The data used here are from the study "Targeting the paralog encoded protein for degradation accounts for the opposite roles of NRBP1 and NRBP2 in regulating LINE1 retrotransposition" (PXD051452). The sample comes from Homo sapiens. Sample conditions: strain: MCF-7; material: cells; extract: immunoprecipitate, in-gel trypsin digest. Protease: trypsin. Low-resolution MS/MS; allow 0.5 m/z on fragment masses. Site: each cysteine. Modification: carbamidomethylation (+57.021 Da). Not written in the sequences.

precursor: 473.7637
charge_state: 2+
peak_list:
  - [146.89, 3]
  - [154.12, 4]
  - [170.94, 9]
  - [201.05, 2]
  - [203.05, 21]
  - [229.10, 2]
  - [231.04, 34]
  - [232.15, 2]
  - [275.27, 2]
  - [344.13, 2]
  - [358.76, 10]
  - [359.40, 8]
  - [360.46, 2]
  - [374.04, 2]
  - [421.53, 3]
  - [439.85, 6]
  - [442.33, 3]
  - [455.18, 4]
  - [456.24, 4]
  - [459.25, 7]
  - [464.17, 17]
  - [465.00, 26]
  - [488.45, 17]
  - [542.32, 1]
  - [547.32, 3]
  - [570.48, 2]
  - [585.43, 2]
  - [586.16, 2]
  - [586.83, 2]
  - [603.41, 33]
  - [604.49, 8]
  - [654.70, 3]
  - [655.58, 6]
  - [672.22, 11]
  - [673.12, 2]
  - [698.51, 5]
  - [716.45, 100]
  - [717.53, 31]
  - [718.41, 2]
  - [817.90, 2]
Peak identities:
ion	m/z
a2	203.05
b2	231.04
y2	275.27
b3	344.13
y6(2+)	358.76
b4	459.25
precursor-18(2+)	465.00
y4	488.45
y5	603.41
y5+i	604.49
b6	672.22
b6+i	673.12
y6-18	698.51
y6	716.45
y6+i	717.53
ID: SE(+14.02)IDNVKK
How sure: 0.90
Alternative assignments: nothing close
Modified residues: methylation on E2
Molecular formula: C40H71N11O15
Calculated mass: 945.5131 Da
Mass error: -0.3 ppm
Share of listed intensity explained: 77%
Protein match: Keratin, type II cytoskeletal 1 (KRT1, P04264)
Residues: 410-417
Order not fixed by the main ion series: S1-E2, N5-V6